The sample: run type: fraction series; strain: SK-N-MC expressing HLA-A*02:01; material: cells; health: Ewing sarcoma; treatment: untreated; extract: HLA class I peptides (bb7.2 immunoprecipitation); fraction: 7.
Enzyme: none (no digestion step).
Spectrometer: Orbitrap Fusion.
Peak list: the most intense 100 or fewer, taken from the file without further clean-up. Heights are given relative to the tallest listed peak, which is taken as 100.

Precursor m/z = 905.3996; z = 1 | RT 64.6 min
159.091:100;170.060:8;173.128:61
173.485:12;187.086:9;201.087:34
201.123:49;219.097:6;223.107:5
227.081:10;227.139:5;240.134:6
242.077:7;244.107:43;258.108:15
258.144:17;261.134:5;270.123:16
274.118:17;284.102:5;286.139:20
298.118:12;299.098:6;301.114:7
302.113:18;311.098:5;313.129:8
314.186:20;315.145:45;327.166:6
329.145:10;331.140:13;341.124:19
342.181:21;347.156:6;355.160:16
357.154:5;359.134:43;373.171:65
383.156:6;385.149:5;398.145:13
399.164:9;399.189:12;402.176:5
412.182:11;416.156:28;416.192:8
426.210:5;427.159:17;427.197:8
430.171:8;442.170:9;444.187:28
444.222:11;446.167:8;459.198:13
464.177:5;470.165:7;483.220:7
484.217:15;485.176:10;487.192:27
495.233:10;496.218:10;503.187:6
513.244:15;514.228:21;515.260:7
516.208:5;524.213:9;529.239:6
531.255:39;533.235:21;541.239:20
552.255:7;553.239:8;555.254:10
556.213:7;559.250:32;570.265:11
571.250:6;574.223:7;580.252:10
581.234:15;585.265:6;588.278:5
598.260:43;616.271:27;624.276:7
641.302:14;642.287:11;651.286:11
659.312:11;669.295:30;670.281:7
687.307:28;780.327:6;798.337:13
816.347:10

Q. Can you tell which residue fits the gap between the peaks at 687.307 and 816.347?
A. Observed 129.040, residue mass 129.043, matched to glutamate (E).

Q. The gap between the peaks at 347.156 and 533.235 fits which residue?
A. Gap 186.079: tryptophan (W), residue mass 186.079.

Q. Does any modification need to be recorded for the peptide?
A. Modifications to report: none.

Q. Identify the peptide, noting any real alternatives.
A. SLGDWGAEA
Est. probability: 99%

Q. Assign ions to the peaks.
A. 219.097 -> y2, 347.156 -> y4, 533.235 -> y5, 201.123 -> b2, 258.144 -> b3, 373.171 -> b4, 559.250 -> b5, 616.271 -> b6, 687.307 -> b7, 816.347 -> b8, 201.087 -> y2-H2O, 329.145 -> y4-H2O, 355.160 -> b4-H2O, 541.239 -> b5-H2O, 598.260 -> b6-H2O, 669.295 -> b7-H2O, 798.337 -> b8-H2O, 173.128 -> a2, 531.255 -> a5, 588.278 -> a6, 659.312 -> a7, 258.108 -> int GAE, 286.139 -> int LGD, 315.145 -> int WGA, 359.134 -> int GDW, 416.156 -> int GDWG, 430.171 -> int DWGA, 444.187 -> int WGAE, 159.091 -> imm W